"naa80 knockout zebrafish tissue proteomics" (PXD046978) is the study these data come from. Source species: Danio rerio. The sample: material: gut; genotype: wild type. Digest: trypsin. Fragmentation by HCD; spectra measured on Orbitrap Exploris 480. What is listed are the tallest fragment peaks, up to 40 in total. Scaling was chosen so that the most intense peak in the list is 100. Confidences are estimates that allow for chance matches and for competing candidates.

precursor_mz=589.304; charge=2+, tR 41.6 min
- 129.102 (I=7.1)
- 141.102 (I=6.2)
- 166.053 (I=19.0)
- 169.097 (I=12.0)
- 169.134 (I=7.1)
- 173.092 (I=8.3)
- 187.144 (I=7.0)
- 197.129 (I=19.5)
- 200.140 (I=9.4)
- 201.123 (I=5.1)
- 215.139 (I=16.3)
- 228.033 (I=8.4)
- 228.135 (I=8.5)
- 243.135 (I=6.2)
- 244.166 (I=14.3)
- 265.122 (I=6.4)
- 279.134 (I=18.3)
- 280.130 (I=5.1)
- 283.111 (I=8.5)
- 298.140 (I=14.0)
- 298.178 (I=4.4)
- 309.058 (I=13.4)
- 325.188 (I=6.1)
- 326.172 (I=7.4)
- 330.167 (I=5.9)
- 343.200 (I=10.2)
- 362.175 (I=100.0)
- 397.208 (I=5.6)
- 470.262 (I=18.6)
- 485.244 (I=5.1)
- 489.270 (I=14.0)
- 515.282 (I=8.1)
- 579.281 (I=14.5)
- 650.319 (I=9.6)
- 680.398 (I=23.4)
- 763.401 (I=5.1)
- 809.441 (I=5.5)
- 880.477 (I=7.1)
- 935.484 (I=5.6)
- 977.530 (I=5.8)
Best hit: EAPAEPIPEPK [90%]
Chemical formula: C53H84N12O18
Share of listed intensity explained: 26%
Protein match: Serrate RNA effector molecule homolog (srrt, Q66I22)
Residues: 344-354
Species: Danio rerio
Neutral mass: 1176.593 Da
Order not shown by the fragments: E1-A2, P6-I7, P8-E9, P10-K11
Assigned peaks: 244.17 is y2 | 470.26 is y4 | 680.40 is y6 | 809.44 is y7 | 880.48 is y8 | 977.53 is y9 | 489.27 is y9++ | 298.14 is b3 | 129.10 is y1-H2O | 280.13 is b3-H2O | 173.09 is a2